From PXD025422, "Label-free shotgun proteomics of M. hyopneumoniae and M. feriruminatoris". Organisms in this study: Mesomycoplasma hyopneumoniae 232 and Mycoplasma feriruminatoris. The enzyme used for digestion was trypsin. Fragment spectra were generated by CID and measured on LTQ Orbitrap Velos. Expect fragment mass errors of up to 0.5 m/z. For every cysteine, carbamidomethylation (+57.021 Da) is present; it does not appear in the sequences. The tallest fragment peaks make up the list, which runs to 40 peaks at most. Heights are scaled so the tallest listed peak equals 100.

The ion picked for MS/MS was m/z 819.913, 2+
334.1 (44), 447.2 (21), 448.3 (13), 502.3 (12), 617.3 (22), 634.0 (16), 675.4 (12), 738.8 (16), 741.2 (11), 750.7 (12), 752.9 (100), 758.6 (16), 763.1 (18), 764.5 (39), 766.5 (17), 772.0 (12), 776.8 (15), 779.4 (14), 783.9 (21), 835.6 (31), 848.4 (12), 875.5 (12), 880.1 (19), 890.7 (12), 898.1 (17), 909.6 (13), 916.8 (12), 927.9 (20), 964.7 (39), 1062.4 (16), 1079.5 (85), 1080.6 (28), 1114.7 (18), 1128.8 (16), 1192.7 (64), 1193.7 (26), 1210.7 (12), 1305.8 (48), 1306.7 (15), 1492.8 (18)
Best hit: FWLIDEAFDNIQK [99%]
Modifications: none; Formula: C78H111N17O22; Theoretical neutral mass: 1637.8090 Da; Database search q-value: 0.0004; Measured neutral mass: 1637.811 Da
Peaks accounted for:
334.1 44 b2
447.2 21 b3
448.3 13 ?
502.3 12 y4
617.3 22 y5
634.0 16 ?
675.4 12 b5
738.8 16 ?
741.2 11 ?
750.7 12 ?
752.9 100 ?
758.6 16 ?
763.1 18 ?
764.5 39 y6
766.5 17 ?
772.0 12 ?
776.8 15 ?
779.4 14 ?
783.9 21 ?
835.6 31 y7
848.4 12 ?
875.5 12 b7
880.1 19 ?
890.7 12 ?
898.1 17 ?
909.6 13 ?
916.8 12 ?
927.9 20 ?
964.7 39 y8
1062.4 16 ?
1079.5 85 y9
1080.6 28 y9 13C
1114.7 18 ?
1128.8 16 ?
1192.7 64 y10
1193.7 26 y10 13C
1210.7 12 ?
1305.8 48 y11
1306.7 15 y11 13C
1492.8 18 b12